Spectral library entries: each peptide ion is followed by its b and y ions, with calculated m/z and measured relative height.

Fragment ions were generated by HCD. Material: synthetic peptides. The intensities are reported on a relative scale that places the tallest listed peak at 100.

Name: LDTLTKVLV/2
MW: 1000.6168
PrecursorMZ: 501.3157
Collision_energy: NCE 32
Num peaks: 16
118.086 41 y1+
229.118 100 b2+
231.170 28 y2+
330.166 42 b3+
330.239 3 y3+
336.700 2 b6++
387.260 3 y7++
443.250 3 b4+
458.334 24 y4+
544.298 5 b5+
559.381 72 y5+
672.465 13 y6+
771.461 73 b7+
773.513 35 y7+
884.545 14 b8+
888.540 23 y8+

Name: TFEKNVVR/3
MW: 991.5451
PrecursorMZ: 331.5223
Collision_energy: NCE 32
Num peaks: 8
175.119 100 y1+
249.123 16 b2+
274.187 33 y2+
308.200 6 y5++
373.256 24 y3+
487.299 51 y4+
615.394 29 y5+
744.436 10 y6+

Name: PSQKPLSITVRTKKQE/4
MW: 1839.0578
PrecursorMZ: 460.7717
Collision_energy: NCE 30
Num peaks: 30
148.060 18 y1+
185.092 13 b2+
269.653 15 b5++
276.119 9 y2+
313.151 9 b3+
326.195 13 b6++
369.711 2 b7++
403.243 2 b11+++
404.214 9 y3+
441.246 15 b4+
444.767 4 y7++
467.280 31 y12+++
495.291 31 y8++
509.979 15 y13+++
522.323 13 b14+++
532.309 2 y4+
551.833 20 y9++
552.665 4 y14+++
565.009 7 b15+++
581.676 100 y15+++
595.349 89 y10++
633.357 2 y5+
651.891 22 y11++
700.417 96 y12++
738.414 2 b7+
764.464 16 y13++
789.458 4 y6+
888.526 2 y7+
989.574 5 y8+
1189.690 4 y10+

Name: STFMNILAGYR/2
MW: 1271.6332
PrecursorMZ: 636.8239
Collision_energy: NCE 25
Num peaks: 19
175.119 11 y1+
189.087 18 b2+
336.155 27 b3+
338.182 5 y2+
395.204 40 y3+
466.241 55 y4+
467.196 7 b4+
469.250 3 y8++
542.784 25 y9++
579.325 100 y5+
581.239 7 b5+
593.308 2 y10++
692.409 36 y6+
694.323 17 b6+
806.452 94 y7+
878.444 3 b8+
935.466 2 b9+
937.492 60 y8+
1084.561 41 y9+

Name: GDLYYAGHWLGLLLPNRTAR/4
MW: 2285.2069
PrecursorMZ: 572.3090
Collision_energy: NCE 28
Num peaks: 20
173.056 4 b2+
175.119 1 y1+
286.140 14 b3+
357.704 2 y6++
414.246 2 y7++
449.203 2 b4+
470.788 3 y8++
516.304 8 y13+++
527.330 2 y9++
535.311 14 y14+++
555.841 26 y10++
558.990 31 y15+++
612.383 15 y11++
613.344 100 y16+++
667.699 65 y17+++
705.422 32 y12++
773.952 3 y13++
802.463 10 y14++
837.981 10 y15++
919.513 3 y16++

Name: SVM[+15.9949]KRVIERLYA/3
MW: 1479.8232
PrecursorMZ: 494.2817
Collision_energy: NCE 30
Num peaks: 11
187.108 15 b2+
253.118 2 y2+
309.673 4 b5++
432.253 13 y7++
510.303 6 y8++
574.351 26 y9++
647.869 100 y10++
651.346 6 y5+
697.403 6 y11++
764.430 4 y6+
863.499 2 y7+

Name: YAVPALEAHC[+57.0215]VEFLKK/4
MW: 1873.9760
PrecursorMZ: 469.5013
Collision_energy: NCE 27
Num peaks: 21
147.113 4 y1+
235.108 34 b2+
275.208 3 y2+
334.176 5 b3+
388.292 1 y3+
431.229 1 b4+
462.255 2 y7++
482.259 2 y12+++
502.266 4 b5+
514.610 100 y13+++
530.784 4 y8++
535.360 4 y4+
547.632 6 y14+++
566.303 7 y9++
630.824 9 y10++
664.403 3 y5+
687.366 14 y11++
722.884 15 y12++
763.471 2 y6+
771.411 15 y13++
923.502 3 y7+

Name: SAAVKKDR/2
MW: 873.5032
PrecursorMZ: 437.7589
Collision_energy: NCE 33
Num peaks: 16
159.076 54 b2+
175.119 50 y1+
230.114 62 b3+
273.672 10 y4++
290.146 10 y2+
323.206 17 y5++
329.182 5 b4+
358.724 58 y6++
394.243 32 y7++
418.241 42 y3+
546.336 100 y4+
585.372 3 b6+
645.404 46 y5+
700.399 9 b7+
716.441 54 y6+
787.478 5 y7+

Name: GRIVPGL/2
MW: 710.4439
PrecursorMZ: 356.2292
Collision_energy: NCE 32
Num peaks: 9
132.102 24 y1+
189.123 4 y2+
214.130 30 b2+
262.171 3 b5++
286.176 34 y3+
327.214 36 b3+
426.282 100 b4+
523.335 2 b5+
580.357 60 b6+

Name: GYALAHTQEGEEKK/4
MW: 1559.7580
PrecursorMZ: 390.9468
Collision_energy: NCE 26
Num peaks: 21
147.113 15 y1+
221.092 25 b2+
275.208 15 y2+
292.129 7 b3+
295.661 11 y5++
362.512 5 y9+++
386.191 12 y10+++
404.250 5 y3+
423.886 21 y11+++
424.211 18 y7++
447.565 35 y12+++
474.735 7 y8++
533.293 7 y4+
543.265 30 y9++
578.783 100 y10++
590.314 25 y5+
635.325 40 y11++
670.844 2 y12++
719.357 12 y6+
847.416 4 y7+
948.463 26 y8+

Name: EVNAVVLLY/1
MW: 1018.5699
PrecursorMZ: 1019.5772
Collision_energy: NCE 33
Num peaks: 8
229.118 10 b2+
295.165 6 y2+
343.161 33 b3+
414.198 100 b4+
513.267 75 b5+
612.335 29 b6+
725.419 8 b7+
838.503 2 b8+

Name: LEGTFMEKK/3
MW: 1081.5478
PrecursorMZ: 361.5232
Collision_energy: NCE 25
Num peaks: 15
147.113 41 y1+
243.134 32 b2+
268.149 3 y4++
275.208 52 y2+
300.155 3 b3+
341.683 36 y5++
392.207 17 y6++
401.203 3 b4+
404.250 28 y3+
420.718 100 y7++
485.239 42 y8++
535.291 67 y4+
682.359 67 y5+
783.407 9 y6+
840.428 9 y7+

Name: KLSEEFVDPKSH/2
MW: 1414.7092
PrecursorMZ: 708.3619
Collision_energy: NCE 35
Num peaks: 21
156.077 60 y1+
242.186 8 b2+
243.109 65 y2+
329.218 4 b3+
371.204 8 y3+
458.261 4 b4+
468.257 100 y4+
583.283 8 y5+
587.304 6 b5+
587.772 1 y10++
682.352 4 y6+
734.372 6 b6+
829.420 6 y7+
833.440 7 b7+
948.467 31 b8+
958.463 4 y8+
1087.505 2 y9+
1173.615 2 b10+
1174.537 9 y10+
1260.647 2 b11+
1287.622 2 y11+